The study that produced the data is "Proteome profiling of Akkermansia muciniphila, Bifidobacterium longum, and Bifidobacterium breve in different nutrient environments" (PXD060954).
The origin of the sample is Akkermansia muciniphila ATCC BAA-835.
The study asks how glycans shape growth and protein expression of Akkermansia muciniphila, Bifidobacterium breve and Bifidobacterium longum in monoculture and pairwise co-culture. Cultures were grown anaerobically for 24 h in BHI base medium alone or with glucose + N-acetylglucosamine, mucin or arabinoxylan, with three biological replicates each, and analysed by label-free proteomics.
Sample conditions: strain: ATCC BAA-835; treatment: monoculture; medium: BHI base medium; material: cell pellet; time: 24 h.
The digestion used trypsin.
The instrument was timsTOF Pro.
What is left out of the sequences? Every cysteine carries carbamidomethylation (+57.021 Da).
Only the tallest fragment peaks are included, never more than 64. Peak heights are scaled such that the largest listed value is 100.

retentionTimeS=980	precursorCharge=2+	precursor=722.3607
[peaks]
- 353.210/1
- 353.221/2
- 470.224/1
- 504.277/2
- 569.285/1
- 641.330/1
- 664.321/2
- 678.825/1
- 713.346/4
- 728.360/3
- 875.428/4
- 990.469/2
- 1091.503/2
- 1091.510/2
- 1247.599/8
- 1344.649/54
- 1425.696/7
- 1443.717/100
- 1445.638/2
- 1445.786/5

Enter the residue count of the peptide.
Number of residues: 13.

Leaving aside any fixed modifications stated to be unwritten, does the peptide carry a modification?
No.

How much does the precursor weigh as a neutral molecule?
The m/z less the proton mass (1.00728), all multiplied by 2, is 1442.707 Da.

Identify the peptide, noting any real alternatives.
#1 VPGVTDFSHTLDR, confident, 99%

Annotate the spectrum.
b4: 353.221
internal PGVTD: 470.224
y4: 504.277
b6: 569.285
y5: 641.330
y12-NH3^2: 664.321
prec-H2O^2: 713.346
y6: 728.360
y7: 875.428
y8: 990.469
y9: 1091.510
y11: 1247.599
y12: 1344.649
prec: 1443.717

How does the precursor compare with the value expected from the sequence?
The m/z should be 722.3650 in theory, so the error is -5.9 ppm.

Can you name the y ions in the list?
y4, y5, y6, y7, y8, y9, y11 and y12.

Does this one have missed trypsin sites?
Zero.

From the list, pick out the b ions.
b4 and b6.